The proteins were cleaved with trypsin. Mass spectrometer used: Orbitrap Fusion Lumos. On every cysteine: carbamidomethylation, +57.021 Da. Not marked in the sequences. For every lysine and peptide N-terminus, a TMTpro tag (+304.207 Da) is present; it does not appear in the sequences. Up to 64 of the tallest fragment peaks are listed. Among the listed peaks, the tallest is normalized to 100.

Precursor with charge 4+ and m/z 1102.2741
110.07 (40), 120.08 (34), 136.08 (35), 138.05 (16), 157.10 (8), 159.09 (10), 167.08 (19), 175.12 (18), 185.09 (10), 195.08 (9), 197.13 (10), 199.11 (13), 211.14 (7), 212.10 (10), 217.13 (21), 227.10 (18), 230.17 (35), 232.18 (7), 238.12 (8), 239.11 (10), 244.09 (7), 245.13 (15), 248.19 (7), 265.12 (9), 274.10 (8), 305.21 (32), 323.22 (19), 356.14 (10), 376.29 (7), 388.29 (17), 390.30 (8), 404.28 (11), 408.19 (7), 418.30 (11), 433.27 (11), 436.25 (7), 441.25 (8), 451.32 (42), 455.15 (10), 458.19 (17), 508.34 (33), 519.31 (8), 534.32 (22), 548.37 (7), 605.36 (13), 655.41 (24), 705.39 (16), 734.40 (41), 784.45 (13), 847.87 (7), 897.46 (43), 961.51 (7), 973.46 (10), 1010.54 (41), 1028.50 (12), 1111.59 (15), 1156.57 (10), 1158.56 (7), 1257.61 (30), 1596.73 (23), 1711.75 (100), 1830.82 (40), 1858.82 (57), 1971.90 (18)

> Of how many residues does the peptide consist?
It contains 33 residues.

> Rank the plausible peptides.
QTAEYMQTHSDDFLPFLTNPSTGDMYTPEEFGK
Confidence: near certain

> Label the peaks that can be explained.
  110.07 immonium H
  120.08 immonium F
  136.08 immonium Y
  157.10 int(PS-CO)
  167.08 int(PS-H2O)
  185.09 int(PS)
  199.11 int(TP)
  211.14 int(LP)
  212.10 int(NP)
  217.13 int(PF-CO)
  227.10 int(PE)
  239.11 int(TH)
  245.13 int(PF)
  265.12 int(YT)
  274.10 int(TGD)
  305.21 whole tag
  356.14 int(PEE)
  433.27 b1+
  451.32 y1+
  455.15 int(HSDD)
  458.19 int(PSTGD)
  508.34 y2+
  534.32 b2+
  605.36 b3+
  655.41 y3+
  734.40 b4+
  784.45 y4+
  847.87 b12-NH3++
  897.46 b5+
  1010.54 y6+
  1028.50 b6+
  1111.59 y7+
  1156.57 b7+
  1257.61 b8+
  1596.73 b11+
  1711.75 b12+
  1830.82 a13+
  1858.82 b13+
  1971.90 b14+

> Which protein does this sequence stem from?
Deubiquitinase OTUD6B (Otud6b, Q8K2H2), residues 183 to 215.

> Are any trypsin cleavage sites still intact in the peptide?
No.

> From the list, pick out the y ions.
y1, y2, y3, y4, y6 and y7.

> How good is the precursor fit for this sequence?
The theoretical m/z is 1102.2746, which gives an error of -0.4 ppm.